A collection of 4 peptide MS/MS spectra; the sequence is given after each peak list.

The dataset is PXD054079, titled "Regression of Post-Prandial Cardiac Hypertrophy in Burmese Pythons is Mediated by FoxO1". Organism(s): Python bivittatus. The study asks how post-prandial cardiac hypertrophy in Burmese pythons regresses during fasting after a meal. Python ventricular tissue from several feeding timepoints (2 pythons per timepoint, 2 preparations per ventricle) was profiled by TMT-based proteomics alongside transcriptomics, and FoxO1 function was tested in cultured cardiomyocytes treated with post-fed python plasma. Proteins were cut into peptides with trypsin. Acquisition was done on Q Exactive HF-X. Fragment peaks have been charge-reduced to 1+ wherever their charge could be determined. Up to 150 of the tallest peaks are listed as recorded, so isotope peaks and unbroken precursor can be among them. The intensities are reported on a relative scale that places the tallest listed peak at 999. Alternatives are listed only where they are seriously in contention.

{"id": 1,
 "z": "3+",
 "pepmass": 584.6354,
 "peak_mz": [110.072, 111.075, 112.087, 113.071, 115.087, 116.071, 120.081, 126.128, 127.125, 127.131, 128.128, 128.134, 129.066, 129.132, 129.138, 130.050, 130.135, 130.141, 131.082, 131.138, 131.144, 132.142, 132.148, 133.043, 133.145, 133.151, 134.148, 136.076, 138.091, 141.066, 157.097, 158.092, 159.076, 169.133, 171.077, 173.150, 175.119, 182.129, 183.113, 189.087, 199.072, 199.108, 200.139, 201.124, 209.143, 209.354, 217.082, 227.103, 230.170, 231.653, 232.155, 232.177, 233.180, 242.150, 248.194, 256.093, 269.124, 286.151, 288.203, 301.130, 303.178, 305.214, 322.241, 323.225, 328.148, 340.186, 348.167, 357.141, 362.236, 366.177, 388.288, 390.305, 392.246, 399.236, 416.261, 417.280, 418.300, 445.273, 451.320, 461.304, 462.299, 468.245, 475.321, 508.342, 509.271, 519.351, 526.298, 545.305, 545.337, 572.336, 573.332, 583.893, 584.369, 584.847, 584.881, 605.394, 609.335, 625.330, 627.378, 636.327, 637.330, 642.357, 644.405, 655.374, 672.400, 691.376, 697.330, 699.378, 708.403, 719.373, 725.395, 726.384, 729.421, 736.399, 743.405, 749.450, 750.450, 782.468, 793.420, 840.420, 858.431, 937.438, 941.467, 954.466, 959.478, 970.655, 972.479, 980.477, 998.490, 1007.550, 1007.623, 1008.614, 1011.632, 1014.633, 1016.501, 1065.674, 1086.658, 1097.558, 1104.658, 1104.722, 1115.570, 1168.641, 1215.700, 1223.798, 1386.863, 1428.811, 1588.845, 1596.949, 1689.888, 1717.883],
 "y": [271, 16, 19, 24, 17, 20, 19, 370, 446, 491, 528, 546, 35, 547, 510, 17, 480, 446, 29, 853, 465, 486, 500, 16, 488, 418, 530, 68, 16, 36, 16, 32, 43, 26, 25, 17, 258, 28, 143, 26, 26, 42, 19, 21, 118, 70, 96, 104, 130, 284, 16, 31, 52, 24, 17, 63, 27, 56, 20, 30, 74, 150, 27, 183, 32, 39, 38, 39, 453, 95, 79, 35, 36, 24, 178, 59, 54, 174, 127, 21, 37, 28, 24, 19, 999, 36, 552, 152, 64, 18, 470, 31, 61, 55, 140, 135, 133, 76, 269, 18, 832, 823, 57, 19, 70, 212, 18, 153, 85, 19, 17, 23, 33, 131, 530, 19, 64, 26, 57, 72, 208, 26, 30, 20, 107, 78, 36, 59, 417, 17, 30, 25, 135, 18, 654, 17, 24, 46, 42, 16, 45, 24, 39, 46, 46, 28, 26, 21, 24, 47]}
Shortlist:
1. [+304.2071]-GM[+15.9949]QVGTDTPEIQR | 0.99
Ion assignments: 509.271: b2, 131.138: reporter ion, 637.330: b3, 642.357: y5, 1016.501: y9, 129.132: reporter ion, 128.134: reporter ion, 134.148: reporter ion, 743.405: y6, 128.128: reporter ion, 129.138: reporter ion, 132.148: reporter ion, 127.131: reporter ion, 133.145: reporter ion, 132.142: reporter ion, 130.135: reporter ion, 573.332: b3-CH4SO, 131.144: reporter ion, 362.236: b1, 130.141: reporter ion, 127.125: reporter ion, 133.151: reporter ion, 998.490: y9-H2O, 126.128: reporter ion, 175.119: y1, 858.431: y7, 416.261: y3, 445.273: b2-CH4SO, 545.305: y4, 305.214: tag ion, 609.335: a3, 736.399: b4, 959.478: y8, 227.103: PE internal, 217.082: TD internal, 708.403: a4, 625.330: y5-NH3, 303.178: y2, 840.420: y7-H2O, 672.400: b4-CH4SO, 793.420: b5, 286.151: y2-NH3, 1097.558: y10-H2O, 1115.570: y10, 159.076: GT internal, 199.108: TP internal, 340.186: PEI internal, 141.066: GT-H2O internal, 729.421: b5-CH4SO, 158.092: y1-NH3, 328.148: TPE internal, 941.467: y8-H2O, 131.082: GT-CO internal, 468.245: PEIQ internal, 189.087: TD-CO internal, 199.072: TD-H2O internal, 242.150: IQ internal, 399.236: y3-NH3, 726.384: y6-NH3, 719.373: b4-NH3, 112.087: immonium R-NH3, 725.395: y6-H2O, 157.097: VG internal

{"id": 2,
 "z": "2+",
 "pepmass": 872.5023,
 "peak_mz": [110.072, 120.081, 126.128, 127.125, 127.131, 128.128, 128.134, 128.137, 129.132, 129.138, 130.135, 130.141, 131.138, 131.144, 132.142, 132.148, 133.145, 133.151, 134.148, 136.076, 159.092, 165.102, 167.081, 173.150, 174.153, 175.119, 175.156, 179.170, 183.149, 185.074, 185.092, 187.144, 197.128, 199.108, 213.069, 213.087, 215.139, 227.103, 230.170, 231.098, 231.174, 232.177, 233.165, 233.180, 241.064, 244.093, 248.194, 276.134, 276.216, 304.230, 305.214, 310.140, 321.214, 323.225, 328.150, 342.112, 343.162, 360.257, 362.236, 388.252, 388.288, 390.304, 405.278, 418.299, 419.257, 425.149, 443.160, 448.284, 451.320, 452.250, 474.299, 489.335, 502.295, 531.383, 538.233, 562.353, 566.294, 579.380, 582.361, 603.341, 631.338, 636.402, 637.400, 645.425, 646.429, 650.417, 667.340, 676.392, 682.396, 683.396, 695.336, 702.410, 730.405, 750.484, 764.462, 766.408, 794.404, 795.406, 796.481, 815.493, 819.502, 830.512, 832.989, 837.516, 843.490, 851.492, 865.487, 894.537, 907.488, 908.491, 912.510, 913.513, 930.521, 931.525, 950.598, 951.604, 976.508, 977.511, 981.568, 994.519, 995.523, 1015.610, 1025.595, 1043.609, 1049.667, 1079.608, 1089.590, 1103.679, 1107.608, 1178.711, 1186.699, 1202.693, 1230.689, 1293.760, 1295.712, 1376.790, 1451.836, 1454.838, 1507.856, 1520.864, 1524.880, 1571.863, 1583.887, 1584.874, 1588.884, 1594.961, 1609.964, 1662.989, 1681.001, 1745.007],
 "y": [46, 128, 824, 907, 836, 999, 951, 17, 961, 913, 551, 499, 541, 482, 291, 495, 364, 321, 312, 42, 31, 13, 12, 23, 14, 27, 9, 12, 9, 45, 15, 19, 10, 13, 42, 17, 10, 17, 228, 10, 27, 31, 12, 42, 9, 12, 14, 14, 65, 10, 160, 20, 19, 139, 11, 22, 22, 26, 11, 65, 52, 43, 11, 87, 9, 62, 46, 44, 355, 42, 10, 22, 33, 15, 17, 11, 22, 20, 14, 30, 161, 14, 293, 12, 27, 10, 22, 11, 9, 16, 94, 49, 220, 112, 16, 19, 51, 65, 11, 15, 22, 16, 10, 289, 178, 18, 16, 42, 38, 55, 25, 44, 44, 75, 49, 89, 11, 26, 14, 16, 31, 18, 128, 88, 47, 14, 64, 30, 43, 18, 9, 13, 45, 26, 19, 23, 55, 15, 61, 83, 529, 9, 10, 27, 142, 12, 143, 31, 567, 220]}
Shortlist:
1. [+304.2071]-M[+15.9949]NEVISLWK[+304.2071] | 0.99
Ion assignments: 128.128: reporter ion, 129.132: reporter ion, 128.134: reporter ion, 129.138: reporter ion, 127.125: reporter ion, 127.131: reporter ion, 126.128: reporter ion, 130.135: reporter ion, 131.138: reporter ion, 130.141: reporter ion, 132.148: reporter ion, 131.144: reporter ion, 133.145: reporter ion, 451.320: y1, 133.151: reporter ion, 134.148: reporter ion, 637.400: y2, 132.142: reporter ion, 837.516: y4, 730.405: b4-CH4SO, 843.490: b5-CH4SO, 631.338: b3-CH4SO, 305.214: tag ion, 750.484: y3, 695.336: b3, 1043.609: b7-CH4SO, 1089.590: b7-H2O, 794.404: b4, 950.598: y5, 1049.667: y6, 930.521: b6-CH4SO, 1107.608: b7, 452.250: b1, 907.488: b5, 502.295: b2-CH4SO, 159.092: immonium W, 343.162: NEV internal, 667.340: a3, 566.294: b2, 819.502: y4-H2O, 766.408: a4, 1178.711: y7, 128.137: reporter ion, 994.519: b6, 1079.608: a7, 976.508: b6-H2O, 419.257: y4 2+

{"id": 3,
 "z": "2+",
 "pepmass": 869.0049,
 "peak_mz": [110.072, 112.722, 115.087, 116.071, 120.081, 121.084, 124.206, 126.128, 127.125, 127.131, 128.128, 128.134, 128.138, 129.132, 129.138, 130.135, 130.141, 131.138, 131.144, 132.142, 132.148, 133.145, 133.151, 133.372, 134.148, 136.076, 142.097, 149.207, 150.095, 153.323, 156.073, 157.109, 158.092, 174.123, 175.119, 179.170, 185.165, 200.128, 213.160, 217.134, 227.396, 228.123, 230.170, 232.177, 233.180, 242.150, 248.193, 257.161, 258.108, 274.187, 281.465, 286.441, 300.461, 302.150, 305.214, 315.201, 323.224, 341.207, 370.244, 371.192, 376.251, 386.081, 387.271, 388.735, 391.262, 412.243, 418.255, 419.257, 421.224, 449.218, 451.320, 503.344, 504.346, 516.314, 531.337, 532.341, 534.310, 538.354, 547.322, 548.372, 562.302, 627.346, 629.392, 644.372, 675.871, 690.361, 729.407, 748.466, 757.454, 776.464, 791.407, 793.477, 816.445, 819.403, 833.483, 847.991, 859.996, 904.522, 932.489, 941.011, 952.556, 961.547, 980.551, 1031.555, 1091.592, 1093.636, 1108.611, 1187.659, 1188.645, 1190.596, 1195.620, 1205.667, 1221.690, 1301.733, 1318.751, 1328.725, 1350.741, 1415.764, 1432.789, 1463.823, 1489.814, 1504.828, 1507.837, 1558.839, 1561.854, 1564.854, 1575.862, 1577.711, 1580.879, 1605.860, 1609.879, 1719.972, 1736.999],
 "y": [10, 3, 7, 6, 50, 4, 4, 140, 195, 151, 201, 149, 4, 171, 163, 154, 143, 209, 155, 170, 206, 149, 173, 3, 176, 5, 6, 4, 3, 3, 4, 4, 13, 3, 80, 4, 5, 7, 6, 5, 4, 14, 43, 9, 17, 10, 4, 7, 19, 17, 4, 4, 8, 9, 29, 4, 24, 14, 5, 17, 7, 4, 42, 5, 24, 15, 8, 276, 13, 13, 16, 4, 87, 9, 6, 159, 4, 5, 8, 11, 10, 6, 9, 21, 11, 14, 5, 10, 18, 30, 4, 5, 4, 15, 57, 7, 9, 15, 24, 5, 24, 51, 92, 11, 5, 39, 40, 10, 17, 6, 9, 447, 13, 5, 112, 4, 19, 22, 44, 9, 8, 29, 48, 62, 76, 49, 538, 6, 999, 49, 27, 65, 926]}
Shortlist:
1. [+304.2071]-NLPFGFIQELVR | 0.99
Ion assignments: 1736.999: p, 1205.667: y10, 419.257: b1, 131.138: reporter ion, 132.148: reporter ion, 128.128: reporter ion, 127.125: reporter ion, 134.148: reporter ion, 133.151: reporter ion, 129.132: reporter ion, 132.142: reporter ion, 129.138: reporter ion, 532.341: b2, 131.144: reporter ion, 130.135: reporter ion, 127.131: reporter ion, 128.134: reporter ion, 133.145: reporter ion, 130.141: reporter ion, 126.128: reporter ion, 1318.751: y11, 980.551: b6, 504.346: a2, 175.119: y1, 833.483: b5, 961.547: y8, 120.081: immonium F, 387.271: y3, 1108.611: y9, 1093.636: b7, 776.464: b4, 305.214: tag ion, 952.556: a6, 391.262: a1, 644.372: y5, 1350.741: b9, 757.454: y6, 274.187: y2, 1188.645: y10-NH3, 371.192: IQE internal, 904.522: y7, 690.361: PFGFIQ internal, 449.218: PFGF internal, 1221.690: b8, 158.092: y1-NH3, 562.302: PFGFI internal, 748.466: a4, 1187.659: y10-H2O, 629.392: b3, 516.314: y4, 1463.823: b10, 302.150: PFG internal, 859.996: p-H2O 2+, 257.161: y2-NH3, 627.346: y5-NH3, 1301.733: y11-NH3, 370.244: y3-NH3, 1091.592: y9-NH3, 157.109: y1-H2O, 128.138: reporter ion, 121.084: immonium F M+1

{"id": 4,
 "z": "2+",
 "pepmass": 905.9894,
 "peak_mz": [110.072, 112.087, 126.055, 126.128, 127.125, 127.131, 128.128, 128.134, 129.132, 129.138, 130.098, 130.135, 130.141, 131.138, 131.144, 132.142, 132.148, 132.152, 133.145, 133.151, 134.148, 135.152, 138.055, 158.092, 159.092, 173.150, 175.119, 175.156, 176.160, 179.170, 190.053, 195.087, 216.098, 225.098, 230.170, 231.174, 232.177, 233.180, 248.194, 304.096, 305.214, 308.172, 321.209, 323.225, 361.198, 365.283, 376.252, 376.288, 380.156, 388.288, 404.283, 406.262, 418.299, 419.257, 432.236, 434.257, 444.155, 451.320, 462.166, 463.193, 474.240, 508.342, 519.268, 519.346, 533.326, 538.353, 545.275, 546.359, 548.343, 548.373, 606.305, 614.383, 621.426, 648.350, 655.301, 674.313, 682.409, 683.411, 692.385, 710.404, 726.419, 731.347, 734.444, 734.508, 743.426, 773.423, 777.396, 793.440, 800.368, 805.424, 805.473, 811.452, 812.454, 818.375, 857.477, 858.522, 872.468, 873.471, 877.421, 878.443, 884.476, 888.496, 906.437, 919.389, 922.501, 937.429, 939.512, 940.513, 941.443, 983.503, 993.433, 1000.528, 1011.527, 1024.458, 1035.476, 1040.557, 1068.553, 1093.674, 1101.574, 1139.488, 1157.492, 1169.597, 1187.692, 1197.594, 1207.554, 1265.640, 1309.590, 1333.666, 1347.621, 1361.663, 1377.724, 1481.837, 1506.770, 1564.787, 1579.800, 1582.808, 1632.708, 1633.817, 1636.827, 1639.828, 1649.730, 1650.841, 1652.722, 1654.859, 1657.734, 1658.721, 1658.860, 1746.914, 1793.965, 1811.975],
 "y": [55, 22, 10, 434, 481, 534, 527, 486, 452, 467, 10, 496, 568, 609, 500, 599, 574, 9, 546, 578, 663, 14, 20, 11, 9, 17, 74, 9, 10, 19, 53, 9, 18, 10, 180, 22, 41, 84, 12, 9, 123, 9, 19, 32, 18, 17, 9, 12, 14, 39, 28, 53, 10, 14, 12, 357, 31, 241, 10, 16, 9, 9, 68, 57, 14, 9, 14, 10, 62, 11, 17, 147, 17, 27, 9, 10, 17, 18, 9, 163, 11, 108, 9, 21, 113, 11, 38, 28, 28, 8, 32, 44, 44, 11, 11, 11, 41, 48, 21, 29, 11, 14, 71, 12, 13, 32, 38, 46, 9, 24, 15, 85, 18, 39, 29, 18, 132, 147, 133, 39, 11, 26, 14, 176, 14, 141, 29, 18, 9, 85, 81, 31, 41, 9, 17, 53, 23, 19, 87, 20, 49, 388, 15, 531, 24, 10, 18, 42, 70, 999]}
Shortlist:
1. [+304.2071]-EIYTQEEYK[+304.2071] | 0.99
Ion assignments: 134.148: reporter ion, 131.138: reporter ion, 132.142: reporter ion, 133.151: reporter ion, 132.148: reporter ion, 130.141: reporter ion, 133.145: reporter ion, 127.131: reporter ion, 128.128: reporter ion, 131.144: reporter ion, 130.135: reporter ion, 128.134: reporter ion, 127.125: reporter ion, 129.138: reporter ion, 129.132: reporter ion, 126.128: reporter ion, 434.257: b1, 451.320: y1, 1197.594: b7, 710.404: b3, 614.383: y2, 1101.574: y6, 1068.553: b6, 305.214: tag ion, 743.426: y3, 1000.528: y5, 1377.724: y8, 519.346: a2, 406.262: a1, 812.454: b4 M+1, 811.452: b4, 872.468: y4, 939.512: b5, 793.440: b4-H2O, 1169.597: a7, 983.503: y5-NH3, 1040.557: a6, 682.409: a3, 135.152: reporter ion, 132.152: reporter ion